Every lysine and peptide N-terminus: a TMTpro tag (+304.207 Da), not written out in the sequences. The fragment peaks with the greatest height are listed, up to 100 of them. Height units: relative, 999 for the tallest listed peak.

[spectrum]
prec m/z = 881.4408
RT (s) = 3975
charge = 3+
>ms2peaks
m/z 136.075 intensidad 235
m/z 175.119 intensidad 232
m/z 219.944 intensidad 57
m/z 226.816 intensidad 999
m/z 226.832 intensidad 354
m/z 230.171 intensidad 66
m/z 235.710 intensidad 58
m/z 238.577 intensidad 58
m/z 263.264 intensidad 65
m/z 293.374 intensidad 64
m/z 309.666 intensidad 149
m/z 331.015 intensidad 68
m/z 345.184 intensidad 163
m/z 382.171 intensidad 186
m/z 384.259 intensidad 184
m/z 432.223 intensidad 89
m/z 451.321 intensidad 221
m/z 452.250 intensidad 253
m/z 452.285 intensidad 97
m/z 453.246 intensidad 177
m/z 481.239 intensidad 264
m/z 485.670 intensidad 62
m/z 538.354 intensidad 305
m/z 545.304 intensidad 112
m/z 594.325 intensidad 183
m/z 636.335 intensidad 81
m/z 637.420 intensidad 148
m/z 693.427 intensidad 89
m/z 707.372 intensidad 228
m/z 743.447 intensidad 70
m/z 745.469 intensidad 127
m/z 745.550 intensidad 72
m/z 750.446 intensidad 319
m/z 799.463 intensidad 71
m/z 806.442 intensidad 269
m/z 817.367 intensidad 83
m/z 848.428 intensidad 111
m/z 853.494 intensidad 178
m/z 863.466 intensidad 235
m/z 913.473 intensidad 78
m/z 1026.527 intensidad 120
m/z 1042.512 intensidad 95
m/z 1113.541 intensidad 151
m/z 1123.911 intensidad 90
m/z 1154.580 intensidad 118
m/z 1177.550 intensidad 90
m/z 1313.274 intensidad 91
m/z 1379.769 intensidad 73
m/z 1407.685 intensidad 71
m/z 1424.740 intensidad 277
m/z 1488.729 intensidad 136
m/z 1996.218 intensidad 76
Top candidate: M[+15.9949]PSAVGYQPTLAEEM[+15.9949]GVLQER
Probability: 0.99
PTMs: oxidation on M1 and oxidation on M15 | Formula: C107[13C]7H185N27[15N]2O38S2 | Theoretical neutral mass: 2641.3052 Da | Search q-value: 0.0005 | Measured neutral mass: 2641.301 Da | Order not shown by the fragments: P2-S3, P9-L11, A12-E14, M15-V17, Q19-E20
Matched peaks: {"imm Y": 136.075, "y1+": 175.119, "y3+": 432.223, "b1+": 452.250, "y4+": 545.304, "b3+": 636.335, "b4+": 707.372, "b6-CH4SO+": 799.463, "b5+": 806.442, "y7+": 848.428, "b6+": 863.466, "y8-CH4SO+": 913.473, "b7+": 1026.527, "y9-CH4SO+": 1042.512, "b8+": 1154.580, "y10+": 1177.550, "y13-CH4SO+": 1424.740, "y13+": 1488.729}

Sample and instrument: Proteins were proteolysed with trypsin. Spectra were acquired on Orbitrap Fusion Lumos.